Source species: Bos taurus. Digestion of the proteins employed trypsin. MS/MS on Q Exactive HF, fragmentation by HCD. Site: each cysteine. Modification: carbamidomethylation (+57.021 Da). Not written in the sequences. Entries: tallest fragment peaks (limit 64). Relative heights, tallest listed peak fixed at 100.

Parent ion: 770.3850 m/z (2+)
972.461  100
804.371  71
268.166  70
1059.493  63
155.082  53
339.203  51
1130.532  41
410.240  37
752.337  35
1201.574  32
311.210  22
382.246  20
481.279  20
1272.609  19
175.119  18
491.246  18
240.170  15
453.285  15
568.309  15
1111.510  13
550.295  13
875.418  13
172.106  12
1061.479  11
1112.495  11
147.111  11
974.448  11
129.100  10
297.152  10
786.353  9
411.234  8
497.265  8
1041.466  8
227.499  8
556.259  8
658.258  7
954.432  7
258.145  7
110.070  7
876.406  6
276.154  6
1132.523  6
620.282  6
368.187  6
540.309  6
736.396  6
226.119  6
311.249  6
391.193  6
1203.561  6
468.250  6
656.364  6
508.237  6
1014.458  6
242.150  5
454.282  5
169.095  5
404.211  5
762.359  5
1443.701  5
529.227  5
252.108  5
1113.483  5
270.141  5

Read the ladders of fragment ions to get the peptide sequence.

For the precursor at m/z 770.3850 in charge state 2+, the neutral mass is 1538.755 Da.

Here is the y series, read from the C-terminus and starting from water plus a proton (19.018):
y1 147.111: +128.093 = K
y2 276.154: +129.043 = E
y3 404.211: +128.057 = Q
y4 491.246: +87.035 = S
y5 620.282: +129.036 = E
y7 804.371: +184.089 = a gap, perhaps P + S
y8 875.418: +71.047 = A
y9 972.461: +97.043 = P
y10 1059.493: +87.032 = S
y11 1130.532: +71.039 = A
y12 1201.574: +71.042 = A
y13 1272.609: +71.035 = A
Delta (MH+ - last y): 267.15 = a gap, not read here

b series read N-terminus first; origin at a proton (1.007):
b2 155.082: +154.075 = a gap, perhaps G + P
b3 268.166: +113.084 = L/I
b4 339.203: +71.037 = A
b5 410.240: +71.037 = A
b6 481.279: +71.039 = A
b7 568.309: +87.030 = S
b9 736.396: +168.087 = a gap, perhaps A + P

Sequence with mass gaps: <gap 154.075>LAAASPA<gap 184.089>ESQEK. Read L as L or I.

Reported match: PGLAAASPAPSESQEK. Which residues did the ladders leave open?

Gap 154.075 -> PG (154.074)
Gap 184.089 -> PS (184.085)
Its calculated mass is 1538.758 Da, and the precursor gives 1538.755.

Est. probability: 99%
Assigned peaks: y1 147.111, b2 155.082, int PA 169.095, a3 240.170, int GLA 242.150, y2-H2O 258.145, b3 268.166, y2 276.154, a4 311.210, b4 339.203, a5 382.246, y3 404.211, b5 410.240, a6 453.285, b6 481.279, y4 491.246, int PSESQ 529.227, b7-H2O 550.295, b7 568.309, y5 620.282, b9 736.396, y7-H2O 786.353, y7 804.371, y8 875.418, y9 972.461, y10 1059.493, y11 1130.532, y12 1201.574, y13 1272.609